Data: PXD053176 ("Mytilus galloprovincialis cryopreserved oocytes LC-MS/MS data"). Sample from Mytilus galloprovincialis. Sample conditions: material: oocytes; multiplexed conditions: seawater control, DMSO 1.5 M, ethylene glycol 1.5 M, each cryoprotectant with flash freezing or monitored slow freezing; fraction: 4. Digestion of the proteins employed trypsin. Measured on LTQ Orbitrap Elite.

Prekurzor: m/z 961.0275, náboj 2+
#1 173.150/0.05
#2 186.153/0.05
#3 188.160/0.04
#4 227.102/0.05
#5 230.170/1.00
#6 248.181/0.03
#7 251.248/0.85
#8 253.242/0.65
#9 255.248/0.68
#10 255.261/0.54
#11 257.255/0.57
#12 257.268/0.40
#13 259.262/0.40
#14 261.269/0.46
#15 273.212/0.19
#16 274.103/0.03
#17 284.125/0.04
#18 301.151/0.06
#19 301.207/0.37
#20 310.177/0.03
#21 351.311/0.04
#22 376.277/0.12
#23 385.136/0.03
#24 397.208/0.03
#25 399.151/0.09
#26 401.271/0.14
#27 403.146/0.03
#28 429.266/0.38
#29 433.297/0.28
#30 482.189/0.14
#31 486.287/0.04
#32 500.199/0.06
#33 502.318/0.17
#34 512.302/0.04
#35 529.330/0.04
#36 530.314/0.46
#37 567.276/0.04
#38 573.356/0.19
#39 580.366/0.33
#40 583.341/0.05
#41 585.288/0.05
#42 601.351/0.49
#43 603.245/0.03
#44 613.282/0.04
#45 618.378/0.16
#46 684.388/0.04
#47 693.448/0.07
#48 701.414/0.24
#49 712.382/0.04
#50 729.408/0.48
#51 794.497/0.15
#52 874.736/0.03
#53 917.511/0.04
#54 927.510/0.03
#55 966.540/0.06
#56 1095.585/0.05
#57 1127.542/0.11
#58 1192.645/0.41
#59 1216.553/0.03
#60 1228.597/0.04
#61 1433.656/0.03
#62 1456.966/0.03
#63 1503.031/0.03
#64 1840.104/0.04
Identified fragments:
| m/z | ion |
|---|---|
| 230.170 | whole tag |
| 273.212 | a(1) |
| 274.103 | GDT internal |
| 284.125 | PEG internal |
| 301.151 | QTA internal |
| 301.207 | b(1) |
| 376.277 | y(1) |
| 399.151 | PEGD internal |
| 401.271 | a(2) |
| 403.146 | EGDT internal |
| 429.266 | b(2) |
| 433.297 | y(2) |
| 500.199 | PEGDT internal |
| 502.318 | a(3) |
| 512.302 | b(3)-H2O |
| 530.314 | b(3) |
| 573.356 | a(4) |
| 580.366 | y(3) |
| 583.341 | b(4)-H2O |
| 601.351 | b(4) |
| 613.282 | PEGDTI internal |
| 693.448 | y(4) |
| 701.414 | a(5) |
| 712.382 | b(5)-NH3 |
| 729.408 | b(5) |
| 794.497 | y(5) |
| 966.540 | y(7) |
| 1095.585 | y(8) |
| 1127.542 | b(9) |
| 1192.645 | y(9) |
| 1228.597 | b(10) |
Likeliest peptide: (tmt)-AQTAQPEGDTIFGK(tmt)
Estimated confidence: 0.99
PTMs: a TMT 6/10/11-plex tag on the N-terminus and a TMT 6/10/11-plex tag on K14
Molecular formula: C79[13C]8H139N19[15N]2O27
Precursor mass error: +2.4 ppm
Bonds covered: 12 of 13